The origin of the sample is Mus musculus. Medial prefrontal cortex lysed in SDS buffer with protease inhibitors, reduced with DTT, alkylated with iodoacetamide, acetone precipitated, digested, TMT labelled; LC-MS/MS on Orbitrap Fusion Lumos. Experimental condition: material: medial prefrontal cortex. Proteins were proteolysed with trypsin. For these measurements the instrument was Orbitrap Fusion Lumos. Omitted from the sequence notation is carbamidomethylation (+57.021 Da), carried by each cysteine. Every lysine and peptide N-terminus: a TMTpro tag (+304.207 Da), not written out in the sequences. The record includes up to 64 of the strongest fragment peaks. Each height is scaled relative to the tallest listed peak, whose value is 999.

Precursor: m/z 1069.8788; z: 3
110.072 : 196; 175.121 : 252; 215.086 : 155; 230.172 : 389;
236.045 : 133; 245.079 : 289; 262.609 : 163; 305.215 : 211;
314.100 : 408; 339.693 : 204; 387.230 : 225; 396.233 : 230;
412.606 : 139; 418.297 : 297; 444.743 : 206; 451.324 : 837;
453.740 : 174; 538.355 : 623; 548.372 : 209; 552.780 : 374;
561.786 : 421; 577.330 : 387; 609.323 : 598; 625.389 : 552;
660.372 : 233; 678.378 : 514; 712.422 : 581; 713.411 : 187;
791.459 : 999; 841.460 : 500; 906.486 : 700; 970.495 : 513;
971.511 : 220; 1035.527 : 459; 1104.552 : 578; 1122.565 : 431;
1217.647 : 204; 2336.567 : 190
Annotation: 451.324 is y1+, 538.355 is y2+, 625.389 is y3+, 712.422 is y4+, 841.460 is y5+, 970.495 is y6+, 577.330 is b3+, 678.378 is b4+, 791.459 is b5+, 906.486 is b6+, 1035.527 is b7+, 1122.565 is b8+, 660.372 is b4-H2O+, 1104.552 is b8-H2O+, 1217.647 is b9-H2O+, 245.079 is internal DE, 305.215 is tag ion
Hits:
* GSQTIDESLSELAEQMTIEESSSK (prob. 99%)
Calculated monoisotopic mass: 3206.5997 Da
Error: +4.6 ppm
Bond coverage: 12 of 23
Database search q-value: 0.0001
Protein: Cyclin-dependent kinase 17 (Cdk17, Q8K0D0)
Protein's organism: Mus musculus
Measured neutral mass: 3206.615 Da
Stretches of unproven order: G1-Q3, L9-I18